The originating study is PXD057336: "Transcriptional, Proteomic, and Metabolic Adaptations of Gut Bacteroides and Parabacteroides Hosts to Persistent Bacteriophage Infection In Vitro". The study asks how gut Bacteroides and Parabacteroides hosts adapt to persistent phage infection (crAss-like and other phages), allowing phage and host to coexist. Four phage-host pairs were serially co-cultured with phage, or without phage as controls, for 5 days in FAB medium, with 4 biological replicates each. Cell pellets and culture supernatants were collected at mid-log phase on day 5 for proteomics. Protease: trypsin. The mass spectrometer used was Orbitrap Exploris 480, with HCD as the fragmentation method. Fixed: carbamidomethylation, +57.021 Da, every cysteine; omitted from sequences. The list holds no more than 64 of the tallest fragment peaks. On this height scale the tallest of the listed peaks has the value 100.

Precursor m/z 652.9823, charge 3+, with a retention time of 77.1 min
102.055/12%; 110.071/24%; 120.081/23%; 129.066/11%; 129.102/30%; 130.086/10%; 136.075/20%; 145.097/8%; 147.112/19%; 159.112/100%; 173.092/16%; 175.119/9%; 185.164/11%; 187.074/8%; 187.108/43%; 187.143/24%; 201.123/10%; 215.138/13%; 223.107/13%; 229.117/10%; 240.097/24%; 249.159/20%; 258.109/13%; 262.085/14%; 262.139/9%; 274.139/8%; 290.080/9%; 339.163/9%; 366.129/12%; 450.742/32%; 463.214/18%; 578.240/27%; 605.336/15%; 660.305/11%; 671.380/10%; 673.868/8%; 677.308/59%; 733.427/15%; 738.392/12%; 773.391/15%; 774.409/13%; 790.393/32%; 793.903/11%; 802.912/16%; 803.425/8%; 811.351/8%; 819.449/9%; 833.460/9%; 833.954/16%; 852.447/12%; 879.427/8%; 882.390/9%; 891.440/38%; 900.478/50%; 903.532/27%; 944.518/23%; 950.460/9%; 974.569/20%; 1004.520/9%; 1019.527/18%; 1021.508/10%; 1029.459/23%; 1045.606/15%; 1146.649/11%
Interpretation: SVSYDAATGTLTIVDSNDK
Probability: 0.99
PTMs: none; Chemical formula: C82H133N21O34; Precursor error: -3.7 ppm; Backbone bonds with an ion: 10 of 18; Measured neutral mass: 1955.925 Da
Fragment annotation:
102.055/12% ?; 110.071/24% ?; 120.081/23% ?; 129.066/11% ?; 129.102/30% y1-H2O; 130.086/10% y1-NH3; 136.075/20% imm Y; 145.097/8% ?; 147.112/19% y1; 159.112/100% a2; 173.092/16% ?; 175.119/9% ?; 185.164/11% ?; 187.074/8% ?; 187.108/43% b2; 187.143/24% ?; 201.123/10% ?; 215.138/13% ?; 223.107/13% y4-H2O++; 229.117/10% ?; 240.097/24% ?; 249.159/20% ?; 258.109/13% internal DAA; 262.085/14% ?; 262.139/9% y2; 274.139/8% b3; 290.080/9% ?; 339.163/9% ?; 366.129/12% internal SYD; 450.742/32% ?; 463.214/18% y4; 578.240/27% y5; 605.336/15% ?; 660.305/11% ?; 671.380/10% ?; 673.868/8% ?; 677.308/59% y6; 733.427/15% ?; 738.392/12% ?; 773.391/15% ?; 774.409/13% ?; 790.393/32% y7; 793.903/11% ?; 802.912/16% ?; 803.425/8% ?; 811.351/8% ?; 819.449/9% ?; 833.460/9% ?; 833.954/16% ?; 852.447/12% ?; 879.427/8% ?; 882.390/9% ?; 891.440/38% y8; 900.478/50% ?; 903.532/27% ?; 944.518/23% ?; 950.460/9% ?; 974.569/20% ?; 1004.520/9% y9; 1019.527/18% ?; 1021.508/10% ?; 1029.459/23% ?; 1045.606/15% ?; 1146.649/11% ?